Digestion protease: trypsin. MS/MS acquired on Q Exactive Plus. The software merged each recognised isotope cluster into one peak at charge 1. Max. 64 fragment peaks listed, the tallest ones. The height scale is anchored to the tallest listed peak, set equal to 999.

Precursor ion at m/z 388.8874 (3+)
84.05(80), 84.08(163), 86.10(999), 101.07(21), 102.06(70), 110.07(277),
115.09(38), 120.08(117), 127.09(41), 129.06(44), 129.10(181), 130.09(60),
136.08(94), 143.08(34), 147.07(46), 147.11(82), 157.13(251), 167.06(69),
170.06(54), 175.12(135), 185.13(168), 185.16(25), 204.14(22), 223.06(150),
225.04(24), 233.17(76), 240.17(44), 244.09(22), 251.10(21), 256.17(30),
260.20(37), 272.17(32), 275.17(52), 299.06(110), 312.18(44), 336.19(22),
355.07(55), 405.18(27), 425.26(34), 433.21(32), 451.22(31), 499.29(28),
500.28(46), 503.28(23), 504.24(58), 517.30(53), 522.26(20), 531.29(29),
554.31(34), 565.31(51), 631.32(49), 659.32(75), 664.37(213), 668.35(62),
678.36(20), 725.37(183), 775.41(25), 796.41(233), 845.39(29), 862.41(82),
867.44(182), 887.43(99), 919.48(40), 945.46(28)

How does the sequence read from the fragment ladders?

The neutral mass is 1163.640 Da for the 3+ precursor at m/z 388.8874.

y series, reading in from the C-terminus, initial value water plus a proton (19.018):
y1 175.12: +156.10 = R
y2 312.18: +137.06 = H
y3 425.26: +113.08 = L/I
y4 554.31: +129.05 = E
y5 668.35: +114.04 = N
y6 725.37: +57.02 = G
y7 796.41: +71.04 = A
y8 867.44: +71.03 = A
Beyond the last y ion, up to the whole peptide (MH+): 297.21 = a gap of unknown composition

Sequence with mass gaps: <297.21>AAGNELHR. Any L could be I.

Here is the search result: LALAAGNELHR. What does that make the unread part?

297.21: LAL, 297.205 by calculation
Calculated mass 1163.641 Da; observed 1163.640 Da.

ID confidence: 99%
Assignments:
- y1, 175.12
- y2, 312.18
- y3, 425.26
- y4, 554.31
- y5, 668.35
- y6, 725.37
- y7, 796.41
- y8, 867.44
- b2, 185.13
- a2, 157.13
- int(AA-28), 115.09
- int(AA), 143.08
- int(NE), 244.09
- int(ALA), 256.17
- imm. E-18, 84.05
- imm. L/I, 86.10
- imm. E, 102.06
- imm. H, 110.07